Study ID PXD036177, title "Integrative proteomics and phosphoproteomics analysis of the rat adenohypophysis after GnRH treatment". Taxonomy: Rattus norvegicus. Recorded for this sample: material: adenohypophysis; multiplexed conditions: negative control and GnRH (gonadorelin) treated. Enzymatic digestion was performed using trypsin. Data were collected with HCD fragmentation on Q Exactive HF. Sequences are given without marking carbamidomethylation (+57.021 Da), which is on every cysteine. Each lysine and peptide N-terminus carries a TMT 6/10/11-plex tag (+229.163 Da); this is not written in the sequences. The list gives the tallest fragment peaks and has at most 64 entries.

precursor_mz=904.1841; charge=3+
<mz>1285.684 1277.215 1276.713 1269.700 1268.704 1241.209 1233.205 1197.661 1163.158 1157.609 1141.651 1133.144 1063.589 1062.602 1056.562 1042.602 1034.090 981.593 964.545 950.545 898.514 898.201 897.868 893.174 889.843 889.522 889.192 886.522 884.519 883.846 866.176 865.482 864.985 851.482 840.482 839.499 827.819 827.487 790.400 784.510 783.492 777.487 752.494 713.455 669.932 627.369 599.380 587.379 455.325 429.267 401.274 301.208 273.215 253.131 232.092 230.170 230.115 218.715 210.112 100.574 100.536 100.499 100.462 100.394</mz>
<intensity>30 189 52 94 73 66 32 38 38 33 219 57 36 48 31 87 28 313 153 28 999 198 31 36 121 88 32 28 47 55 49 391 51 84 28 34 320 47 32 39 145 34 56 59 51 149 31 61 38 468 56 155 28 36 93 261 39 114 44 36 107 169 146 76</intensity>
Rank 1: AQPTPSSSATQSKPTPVKPN
Probability correct: 99%
Mods: only the fixed ones
Share of listed intensity explained: 63%
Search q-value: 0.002
Protein match: WD repeat-containing protein 5 (Wdr5, Q498M4)
Taxon: Rattus norvegicus
Order taken from the database: P3-T4, P5-S6, S7-A9, P14-T15, P16-V17, P19-N20
Labelled peaks:
230.115: y2
230.170: intact tag
273.215: a1
301.208: b1
401.274: a2
429.267: b2
455.325: internal KP
587.379: y3
599.380: a4
627.369: b4
669.932: y8^2
713.455: y9^2
752.494: internal PTPVK
777.487: y10^2
783.492: y5
865.482: b13^2
898.201: prec-18^3
898.514: prec-17^3
950.545: y14^2
964.545: b15^2
981.593: y7
1034.090: y16-17^2
1042.602: y16^2
1056.562: b9
1062.602: b17^2
1133.144: y18-17^2
1141.651: y18^2
1157.609: b10
1241.209: b18^2
1285.684: b11